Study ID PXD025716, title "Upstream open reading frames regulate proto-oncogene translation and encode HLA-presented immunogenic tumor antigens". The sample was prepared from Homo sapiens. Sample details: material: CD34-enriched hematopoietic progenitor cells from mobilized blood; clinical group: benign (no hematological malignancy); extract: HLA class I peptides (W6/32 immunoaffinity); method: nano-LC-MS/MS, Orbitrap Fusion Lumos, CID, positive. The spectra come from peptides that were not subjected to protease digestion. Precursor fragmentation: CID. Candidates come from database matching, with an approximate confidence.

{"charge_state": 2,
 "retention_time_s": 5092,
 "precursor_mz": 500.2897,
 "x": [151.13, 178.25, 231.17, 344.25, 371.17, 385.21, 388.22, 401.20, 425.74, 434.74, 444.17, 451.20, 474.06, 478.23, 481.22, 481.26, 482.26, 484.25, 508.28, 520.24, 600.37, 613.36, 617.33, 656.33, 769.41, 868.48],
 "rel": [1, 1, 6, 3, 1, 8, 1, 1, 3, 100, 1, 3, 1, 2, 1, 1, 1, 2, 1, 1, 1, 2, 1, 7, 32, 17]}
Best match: PSDVKELVL, probability 0.80; else ELGDQLLVL, probability 0.05; else something else, probability 0.15
Ions assigned for the leading candidate:
mz,ion
231.17,y2
344.25,y3
385.21,b7++
425.74,b8-H2O++
434.74,b8++
656.33,b6
769.41,b7
868.48,b8
Likely co-fragmented peptide: SLAEVLQQL (2+), giving y3 388.22, b4 401.20, y5 600.37, b6 613.36